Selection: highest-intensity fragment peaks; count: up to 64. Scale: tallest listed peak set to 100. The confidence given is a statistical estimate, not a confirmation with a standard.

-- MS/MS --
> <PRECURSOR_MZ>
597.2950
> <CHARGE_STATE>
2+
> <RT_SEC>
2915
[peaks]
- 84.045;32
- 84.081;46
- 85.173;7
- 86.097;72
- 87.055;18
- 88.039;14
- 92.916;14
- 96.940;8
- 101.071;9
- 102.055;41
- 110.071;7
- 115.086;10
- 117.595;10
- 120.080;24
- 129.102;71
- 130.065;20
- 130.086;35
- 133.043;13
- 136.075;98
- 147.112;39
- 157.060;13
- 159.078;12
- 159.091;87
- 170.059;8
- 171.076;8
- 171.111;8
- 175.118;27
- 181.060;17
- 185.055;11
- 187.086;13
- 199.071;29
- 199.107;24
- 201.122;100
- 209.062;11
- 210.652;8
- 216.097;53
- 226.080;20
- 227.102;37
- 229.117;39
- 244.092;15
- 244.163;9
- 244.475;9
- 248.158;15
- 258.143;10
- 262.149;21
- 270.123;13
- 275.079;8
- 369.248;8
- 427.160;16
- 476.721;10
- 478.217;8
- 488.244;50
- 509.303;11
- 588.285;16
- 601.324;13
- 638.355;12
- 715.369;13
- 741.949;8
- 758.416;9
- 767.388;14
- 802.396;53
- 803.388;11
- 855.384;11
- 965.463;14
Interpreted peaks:
175.118 → y1
262.149 → y2
488.244 → y4
601.324 → y5
715.369 → y6
802.396 → y7
965.463 → y8
229.117 → b2
803.388 → b7
88.039 → a1
201.122 → a2
588.285 → precursor-H2O++
84.045 → imm. E-H2O
86.097 → imm. L/I
87.055 → imm. N
102.055 → imm. E
136.075 → imm. Y
Hits:
1. DLYSNLPESR 0.90
PTMs: none
Error: +2.5 ppm
Bonds covered: 8 of 9
Protein: UvrABC system protein A (uvrA, A0A0K2G7P1)
Protein positions: 607-616
Order not shown by the fragments: D1-L2

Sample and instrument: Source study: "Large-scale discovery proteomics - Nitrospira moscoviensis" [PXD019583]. The specimen is from Nitrospira moscoviensis. Recorded for this sample: run type: fraction series; strain: M-1; genome: NZ_CP011801.1; material: cells; medium: NOB mineral salts medium with nitrite; setting: membrane bioreactor, steady state; extract: soluble protein fraction, high pH reversed-phase fractionated; fraction: high pH fraction 2. The peptides come from proteins digested with trypsin. Instrument: Q Exactive.